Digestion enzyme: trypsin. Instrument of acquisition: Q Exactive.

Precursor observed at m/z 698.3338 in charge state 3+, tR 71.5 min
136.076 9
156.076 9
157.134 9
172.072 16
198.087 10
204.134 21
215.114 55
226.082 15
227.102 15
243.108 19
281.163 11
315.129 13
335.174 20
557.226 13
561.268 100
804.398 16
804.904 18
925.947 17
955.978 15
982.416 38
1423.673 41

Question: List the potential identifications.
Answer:
1. (cam)-NAENAIEALKEYEPEMGK (0.85)

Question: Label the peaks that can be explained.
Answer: 204.134 -> y2, 335.174 -> y3, 561.268 -> y5, 982.416 -> y8, 1423.673 -> y12, 804.398 -> y14^2+, 925.947 -> y16^2+, 172.072 -> b1, 243.108 -> b2, 557.226 -> b5, 226.082 -> b2-NH3, 215.114 -> a2, 227.102 -> int EP, 315.129 -> int AEN, 136.076 -> immonium Y, 804.904 -> y14^2+ iso1

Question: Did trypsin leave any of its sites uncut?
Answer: The count is 1, after K10.

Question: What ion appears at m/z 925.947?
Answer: At m/z 925.947: y16^2+, corresponding to the last 16 residues (ENAIEALKEYEPEMGK), charge 2+.

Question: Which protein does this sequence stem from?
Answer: Sarcoplasmic/endoplasmic reticulum calcium ATPase 1 (Atp2a1, Q8R429), residues 111 to 128; it is shared, with other genes numbering 1.

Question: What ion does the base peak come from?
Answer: m/z 561.268 is labelled y5, which refers to the last 5 residues (PEMGK), charge 1+.